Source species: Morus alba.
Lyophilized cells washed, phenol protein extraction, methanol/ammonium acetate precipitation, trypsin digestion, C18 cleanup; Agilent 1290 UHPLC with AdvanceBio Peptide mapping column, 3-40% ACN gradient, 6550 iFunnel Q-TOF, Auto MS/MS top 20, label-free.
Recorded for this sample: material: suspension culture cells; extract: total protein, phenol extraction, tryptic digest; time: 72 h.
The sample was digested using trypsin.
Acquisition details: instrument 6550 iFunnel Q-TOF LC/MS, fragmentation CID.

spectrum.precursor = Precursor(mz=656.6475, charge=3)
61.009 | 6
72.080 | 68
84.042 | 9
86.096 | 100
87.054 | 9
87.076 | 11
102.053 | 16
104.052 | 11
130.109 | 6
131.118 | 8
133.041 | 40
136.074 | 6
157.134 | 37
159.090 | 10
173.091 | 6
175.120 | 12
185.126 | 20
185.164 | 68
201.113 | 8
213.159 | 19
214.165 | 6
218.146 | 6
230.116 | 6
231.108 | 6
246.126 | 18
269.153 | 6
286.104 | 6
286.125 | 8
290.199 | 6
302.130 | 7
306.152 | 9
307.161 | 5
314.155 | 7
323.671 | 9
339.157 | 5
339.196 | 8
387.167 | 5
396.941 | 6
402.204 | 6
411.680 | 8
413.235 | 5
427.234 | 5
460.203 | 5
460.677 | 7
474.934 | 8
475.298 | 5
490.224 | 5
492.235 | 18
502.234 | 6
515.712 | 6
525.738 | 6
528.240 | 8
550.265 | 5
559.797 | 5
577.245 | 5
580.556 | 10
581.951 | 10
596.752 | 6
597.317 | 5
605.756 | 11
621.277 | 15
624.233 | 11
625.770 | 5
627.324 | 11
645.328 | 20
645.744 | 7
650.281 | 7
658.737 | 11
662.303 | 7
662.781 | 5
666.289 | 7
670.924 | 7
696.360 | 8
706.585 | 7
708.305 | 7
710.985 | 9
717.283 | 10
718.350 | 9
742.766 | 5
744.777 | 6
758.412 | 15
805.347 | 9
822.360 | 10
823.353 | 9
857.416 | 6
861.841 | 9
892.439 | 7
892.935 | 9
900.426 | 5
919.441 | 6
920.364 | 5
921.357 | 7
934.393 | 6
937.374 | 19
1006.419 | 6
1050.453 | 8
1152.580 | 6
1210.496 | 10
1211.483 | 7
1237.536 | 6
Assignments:
imm(V): 72.080
imm(L/I): 86.096
imm(N): 87.054
imm(M): 104.052
imm(C(cam)): 133.041
imm(W): 159.090
internal AT: 173.091
y1+: 175.120
a2+: 185.164
b2+: 213.159
y6++: 411.680
b4+: 413.235
y7-NH3++: 460.677
y3+: 492.235
internal IC(cam)ID: 502.234
y8++: 525.738
y9-H2O++: 596.752
y9++: 605.756
y4+: 621.277
b6-H2O+: 627.324
b6+: 645.328
y10++: 662.303
y5+: 708.305
b7+: 758.412
y13-NH3++: 805.347
y6+: 822.360
b8-H2O+: 900.426
y7-NH3+: 920.364
y7+: 937.374
y8+: 1050.453
y9+: 1210.496
Interpretation: VLEATMIC(cam)IDNSEWMR, 0.90
Formula: C83H134N22O27S3
Mass error: +13.0 ppm
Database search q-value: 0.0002
Source protein: 26S proteasome non-ATPase regulatory subunit 4 homolog (L484_026664, W9T0R3)
Observed mass: 1966.921 Da